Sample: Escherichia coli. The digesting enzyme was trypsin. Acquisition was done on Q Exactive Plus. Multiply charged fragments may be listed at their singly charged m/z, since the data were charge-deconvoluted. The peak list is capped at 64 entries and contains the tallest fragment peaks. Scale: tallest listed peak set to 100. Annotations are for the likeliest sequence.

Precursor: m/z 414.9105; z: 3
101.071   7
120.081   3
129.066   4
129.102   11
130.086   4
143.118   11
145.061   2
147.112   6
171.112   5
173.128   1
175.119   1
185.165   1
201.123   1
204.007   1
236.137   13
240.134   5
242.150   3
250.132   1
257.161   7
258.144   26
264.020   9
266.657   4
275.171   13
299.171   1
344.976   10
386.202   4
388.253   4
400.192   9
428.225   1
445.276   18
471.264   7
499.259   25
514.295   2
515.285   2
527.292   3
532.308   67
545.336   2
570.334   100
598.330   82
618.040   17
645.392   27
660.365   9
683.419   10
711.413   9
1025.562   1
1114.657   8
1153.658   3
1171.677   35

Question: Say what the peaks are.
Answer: 101.071 is a2 | 129.066 is b2 | 129.102 is y1-H2O | 130.086 is y1-NH3 | 143.118 is GL-CO internal | 145.061 is SG internal | 147.112 is y1 | 171.112 is GL internal | 173.128 is IS-CO internal | 201.123 is IS internal | 242.150 is LQ internal | 250.132 is b5 2+ | 257.161 is y2-H2O | 258.144 is y2-NH3 | 266.657 is y5 2+ | 275.171 is y2 | 299.171 is GLQ internal | 386.202 is SGLQ internal | 388.253 is y3 | 400.192 is b4 | 428.225 is GDRV internal | 445.276 is y4 | 471.264 is a5 | 499.259 is b5 | 514.295 is y5-H2O | 515.285 is y5-NH3 | 532.308 is y5 | 570.334 is a6 | 598.330 is b6 | 645.392 is y6 | 683.419 is a7 | 711.413 is b7 | 1114.657 is y10 | 1153.658 is y11-H2O | 1171.677 is y11

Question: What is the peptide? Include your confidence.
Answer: AGDRVVISGLQK
ID confidence: 99%